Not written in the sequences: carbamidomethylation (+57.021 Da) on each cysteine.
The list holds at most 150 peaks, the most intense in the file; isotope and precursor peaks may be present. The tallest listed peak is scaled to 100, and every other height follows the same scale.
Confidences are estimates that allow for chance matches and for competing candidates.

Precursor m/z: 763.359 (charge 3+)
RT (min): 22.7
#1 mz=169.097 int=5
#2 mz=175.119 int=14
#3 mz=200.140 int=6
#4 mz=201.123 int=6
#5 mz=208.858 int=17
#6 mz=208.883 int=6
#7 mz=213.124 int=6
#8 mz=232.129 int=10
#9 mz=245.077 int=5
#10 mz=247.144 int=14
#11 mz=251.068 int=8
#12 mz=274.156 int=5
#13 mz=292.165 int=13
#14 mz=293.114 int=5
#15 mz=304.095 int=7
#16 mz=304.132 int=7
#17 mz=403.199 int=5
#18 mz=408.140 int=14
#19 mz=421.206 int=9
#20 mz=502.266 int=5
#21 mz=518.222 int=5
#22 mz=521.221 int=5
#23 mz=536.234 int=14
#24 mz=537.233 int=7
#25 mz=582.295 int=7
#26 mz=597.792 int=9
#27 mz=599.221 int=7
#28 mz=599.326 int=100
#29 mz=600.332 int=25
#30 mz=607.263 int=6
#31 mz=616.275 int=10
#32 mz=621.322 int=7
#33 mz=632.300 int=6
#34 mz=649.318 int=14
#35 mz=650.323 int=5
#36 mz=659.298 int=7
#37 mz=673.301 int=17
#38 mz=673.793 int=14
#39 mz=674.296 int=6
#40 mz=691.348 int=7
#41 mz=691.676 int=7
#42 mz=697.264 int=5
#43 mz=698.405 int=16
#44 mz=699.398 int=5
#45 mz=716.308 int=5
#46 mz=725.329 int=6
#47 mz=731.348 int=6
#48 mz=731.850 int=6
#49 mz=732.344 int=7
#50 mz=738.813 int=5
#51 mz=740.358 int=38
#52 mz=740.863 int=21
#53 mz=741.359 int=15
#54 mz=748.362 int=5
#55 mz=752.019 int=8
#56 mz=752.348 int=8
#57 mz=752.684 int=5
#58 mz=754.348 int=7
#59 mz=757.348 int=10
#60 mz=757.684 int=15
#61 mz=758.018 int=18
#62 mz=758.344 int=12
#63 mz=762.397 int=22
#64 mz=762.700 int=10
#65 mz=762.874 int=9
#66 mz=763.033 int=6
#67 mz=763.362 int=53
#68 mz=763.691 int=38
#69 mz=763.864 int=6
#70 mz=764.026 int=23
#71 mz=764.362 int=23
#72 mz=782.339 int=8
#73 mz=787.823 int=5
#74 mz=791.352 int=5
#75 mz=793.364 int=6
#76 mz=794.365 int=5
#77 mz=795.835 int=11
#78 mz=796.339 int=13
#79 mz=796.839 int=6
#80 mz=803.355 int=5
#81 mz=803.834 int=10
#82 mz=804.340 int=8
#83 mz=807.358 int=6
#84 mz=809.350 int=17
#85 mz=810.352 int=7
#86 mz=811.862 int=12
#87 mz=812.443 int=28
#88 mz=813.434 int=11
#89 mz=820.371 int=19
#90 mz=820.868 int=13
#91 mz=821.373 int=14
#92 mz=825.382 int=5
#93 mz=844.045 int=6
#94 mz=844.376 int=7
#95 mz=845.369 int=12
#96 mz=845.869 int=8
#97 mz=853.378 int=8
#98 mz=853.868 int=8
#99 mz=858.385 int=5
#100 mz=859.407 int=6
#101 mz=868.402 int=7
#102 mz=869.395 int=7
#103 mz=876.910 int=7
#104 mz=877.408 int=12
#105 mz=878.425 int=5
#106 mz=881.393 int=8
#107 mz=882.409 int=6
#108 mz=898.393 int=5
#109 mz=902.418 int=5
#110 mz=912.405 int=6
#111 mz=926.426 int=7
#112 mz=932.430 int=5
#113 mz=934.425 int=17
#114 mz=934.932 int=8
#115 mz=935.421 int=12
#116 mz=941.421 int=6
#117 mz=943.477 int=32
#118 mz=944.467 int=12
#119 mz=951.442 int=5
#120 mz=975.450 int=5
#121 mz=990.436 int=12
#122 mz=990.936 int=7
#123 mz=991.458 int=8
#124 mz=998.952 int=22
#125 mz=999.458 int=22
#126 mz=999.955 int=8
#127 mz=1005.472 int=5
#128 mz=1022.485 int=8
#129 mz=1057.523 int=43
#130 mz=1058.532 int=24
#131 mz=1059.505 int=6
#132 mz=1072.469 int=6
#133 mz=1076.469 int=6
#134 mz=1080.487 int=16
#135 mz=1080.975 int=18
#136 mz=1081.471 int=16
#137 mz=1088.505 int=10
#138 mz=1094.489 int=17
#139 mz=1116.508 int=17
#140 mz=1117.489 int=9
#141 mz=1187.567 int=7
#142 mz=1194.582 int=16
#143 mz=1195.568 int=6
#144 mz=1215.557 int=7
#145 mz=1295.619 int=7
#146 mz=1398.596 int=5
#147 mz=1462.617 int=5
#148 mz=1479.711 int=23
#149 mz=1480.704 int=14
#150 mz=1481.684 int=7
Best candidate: KYEDICPSTHNMNVPNVNR
ID confidence: 0.99
Molecular formula: C95H150N30O32S2 | Theoretical neutral mass: 2287.0474 Da | Share of listed intensity explained: 56% | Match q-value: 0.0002
Annotation: 175.119 = y1+, 245.077 = int ED, 274.156 = b2-H2O+, 292.165 = b2+, 293.114 = int YE, 403.199 = b3-H2O+, 408.140 = int YED, 421.206 = b3+, 502.266 = y4+, 518.222 = b4-H2O+, 521.221 = int YEDI, 536.234 = b4+, 537.233 = b4+ M+1, 582.295 = y5-NH3+, 597.792 = y10++, 599.326 = y5+, 600.332 = y5+ M+1, 607.263 = b10-H2O++, 616.275 = b10++, 621.322 = a5+, 632.300 = b5-NH3+, 649.318 = b5+, 650.323 = b5+ M+1, 673.301 = b11++, 698.405 = y6+, 731.348 = y13-H2O++, 731.850 = y13-H2O++ M+1, 738.813 = b12++, 740.358 = y13++, 740.863 = y13++ M+1, 741.359 = y13++ M+2, 757.348 = precursor-H2O+++, 757.684 = precursor-H2O+++ M+1, 758.018 = precursor-H2O+++ M+2, 795.835 = b13++, 796.339 = b13++ M+1, 796.839 = b13++ M+2, 809.350 = b6+, 810.352 = b6+ M+1, 811.862 = y14-NH3++, 812.443 = y7+, 820.371 = y14++, 820.868 = y14++ M+1, 821.373 = y14++ M+2, 845.369 = b14++, 845.869 = b14++ M+1, 868.402 = y15-NH3++, 876.910 = y15++, 877.408 = y15++ M+1, 934.425 = y16++, 934.932 = y16++ M+1, 943.477 = y8+, 990.436 = y17-NH3++, 990.936 = y17-NH3++ M+1, 991.458 = b17-H2O++, 998.952 = y17++, 999.458 = y17++ M+1, 999.955 = y17++ M+2, 1057.523 = y9+, 1058.532 = y9+ M+1, 1076.469 = b9-H2O+, 1080.487 = y18++, 1094.489 = b9+, 1194.582 = y10+, 1295.619 = y11+, 1479.711 = y13+, 1480.704 = y13+ M+1

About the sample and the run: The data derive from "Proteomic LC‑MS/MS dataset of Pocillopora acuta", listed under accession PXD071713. Species: Pocillopora acuta. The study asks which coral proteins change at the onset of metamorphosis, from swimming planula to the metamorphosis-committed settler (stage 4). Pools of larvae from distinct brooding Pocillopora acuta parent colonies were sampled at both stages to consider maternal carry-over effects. The sample: material: whole larvae (pool of 10); time: planula larva. Proteolysis: trypsin. Instrument: Q Exactive HF; fragmentation: HCD.